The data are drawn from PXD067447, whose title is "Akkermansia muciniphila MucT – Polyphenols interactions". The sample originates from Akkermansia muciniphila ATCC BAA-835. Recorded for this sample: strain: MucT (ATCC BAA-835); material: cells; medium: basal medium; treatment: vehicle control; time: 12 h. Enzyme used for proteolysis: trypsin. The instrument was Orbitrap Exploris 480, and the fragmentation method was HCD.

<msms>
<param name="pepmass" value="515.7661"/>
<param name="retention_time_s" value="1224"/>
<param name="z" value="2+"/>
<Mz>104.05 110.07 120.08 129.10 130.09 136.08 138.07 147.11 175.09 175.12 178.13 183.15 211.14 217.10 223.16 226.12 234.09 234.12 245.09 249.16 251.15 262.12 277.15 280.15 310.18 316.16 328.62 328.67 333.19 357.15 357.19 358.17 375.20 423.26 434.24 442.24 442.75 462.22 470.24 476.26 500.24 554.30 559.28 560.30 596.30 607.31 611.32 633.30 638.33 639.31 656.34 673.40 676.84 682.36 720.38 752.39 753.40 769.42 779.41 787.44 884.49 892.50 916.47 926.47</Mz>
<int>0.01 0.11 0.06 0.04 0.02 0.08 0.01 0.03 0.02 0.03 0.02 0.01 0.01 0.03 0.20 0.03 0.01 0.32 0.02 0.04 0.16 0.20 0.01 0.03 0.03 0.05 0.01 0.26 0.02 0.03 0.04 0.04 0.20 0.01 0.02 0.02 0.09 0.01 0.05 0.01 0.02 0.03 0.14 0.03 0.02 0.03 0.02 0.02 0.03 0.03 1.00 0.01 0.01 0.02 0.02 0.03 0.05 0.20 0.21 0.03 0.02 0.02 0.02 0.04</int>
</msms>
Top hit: NFLPPESAR
Conf.: good, 90%
Modifications: none; Chemical formula: C46H71N13O14; Calculated mass: 1029.5243 Da; Intensity explained: 61%; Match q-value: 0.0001; From protein: Twitching motility protein (Amuc_0166, B2ULW6); Location: 348-356
Matched peaks:
- 175.12: y(1)
- 333.19: y(3)
- 559.28: y(5)
- 280.15: y(5)(2+)
- 656.34: y(6)
- 328.67: y(6)(2+)
- 769.42: y(7)
- 262.12: b(2)
- 375.20: b(3)
- 316.16: y(3)-NH3
- 638.33: y(6)-H2O
- 639.31: y(6)-NH3
- 752.39: y(7)-NH3
- 245.09: b(2)-NH3
- 357.19: b(3)-H2O
- 358.17: b(3)-NH3
- 234.12: a(2)
- 183.15: int LP-CO
- 211.14: int LP
- 120.08: imm(F)
Looks chimeric with: HLPQMLYK [z=2] - y(1) 147.11, b(2) 251.15, y(2) 310.18, y(3) 423.26, b(4) 476.26, y(4) 554.30, b(5) 607.31, y(5) 682.36, b(6) 720.38, y(6) 779.41, y(7) 892.50